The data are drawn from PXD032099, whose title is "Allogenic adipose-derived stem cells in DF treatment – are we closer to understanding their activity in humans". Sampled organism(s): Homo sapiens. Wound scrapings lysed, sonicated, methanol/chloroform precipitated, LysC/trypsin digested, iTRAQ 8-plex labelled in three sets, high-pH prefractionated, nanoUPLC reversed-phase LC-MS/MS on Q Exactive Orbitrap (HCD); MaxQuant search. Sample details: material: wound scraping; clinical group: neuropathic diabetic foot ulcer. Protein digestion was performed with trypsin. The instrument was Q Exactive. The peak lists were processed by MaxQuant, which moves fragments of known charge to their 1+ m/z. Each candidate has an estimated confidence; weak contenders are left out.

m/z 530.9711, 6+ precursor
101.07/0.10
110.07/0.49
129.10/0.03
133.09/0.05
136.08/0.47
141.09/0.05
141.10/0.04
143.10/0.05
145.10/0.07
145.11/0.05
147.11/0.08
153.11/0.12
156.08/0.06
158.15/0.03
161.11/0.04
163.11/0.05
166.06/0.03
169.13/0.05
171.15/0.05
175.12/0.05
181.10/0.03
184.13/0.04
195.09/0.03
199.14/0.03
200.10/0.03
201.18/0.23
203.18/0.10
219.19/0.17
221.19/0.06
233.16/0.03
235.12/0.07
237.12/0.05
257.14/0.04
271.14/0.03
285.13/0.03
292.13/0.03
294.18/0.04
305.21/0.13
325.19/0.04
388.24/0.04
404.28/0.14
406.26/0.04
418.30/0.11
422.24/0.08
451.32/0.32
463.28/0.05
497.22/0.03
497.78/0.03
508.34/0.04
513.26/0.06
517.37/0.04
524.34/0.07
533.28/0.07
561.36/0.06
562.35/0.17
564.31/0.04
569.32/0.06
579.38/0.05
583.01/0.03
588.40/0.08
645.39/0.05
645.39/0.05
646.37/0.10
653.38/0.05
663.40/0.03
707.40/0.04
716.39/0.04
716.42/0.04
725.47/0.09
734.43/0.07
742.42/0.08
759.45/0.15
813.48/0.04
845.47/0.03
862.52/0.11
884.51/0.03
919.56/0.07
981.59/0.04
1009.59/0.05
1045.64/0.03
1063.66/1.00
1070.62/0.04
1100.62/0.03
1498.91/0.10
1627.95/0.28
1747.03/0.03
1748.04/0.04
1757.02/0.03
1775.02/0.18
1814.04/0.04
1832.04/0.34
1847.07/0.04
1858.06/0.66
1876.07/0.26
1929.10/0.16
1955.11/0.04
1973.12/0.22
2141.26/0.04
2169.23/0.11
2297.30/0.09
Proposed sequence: (+304.21)-VLAHHFGK(+304.21)EFTPPVQAAYQK(+304.21) 99%
Mods: an iTRAQ 8-plex tag on the N-terminus, an iTRAQ 8-plex tag on K8 and an iTRAQ 8-plex tag on K20 | Calculated mass: 3179.8012 Da | Bonds covered: 16 of 19 | From protein: Hemoglobin subunit beta (HBB, P68871) | Location: 114-133 | Peptide ends: one end was not made by the enzyme | Order not shown by the fragments: G7-K8, P13-V14, A17-Y18
Annotated peaks:
1858.06	b11-H2O
110.07	immonium H
136.08	immonium Y
451.32	y1
1627.95	b9
1876.07	b11
1973.12	b12
1775.02	b10
562.35	y2-NH3
404.28	b1
305.21	cleaved tag
2169.23	b14
862.52	b5
1498.91	b8
101.07	immonium Q
725.47	b4
2297.30	b15
422.24	int PPVQ
588.40	b3
561.36	y2-H2O
579.38	y2
653.38	y9++
1009.59	b6
517.37	b2
1955.11	b12-H2O
325.19	int PVQ
294.18	int PPV
2141.26	a14
813.48	y4
1748.04	a10 isotope
257.14	int HF-CO
981.59	a6
271.14	int QAA
1757.02	b10-H2O
1747.03	a10
884.51	y5
292.13	int YQ
200.10	int QA
285.13	int HF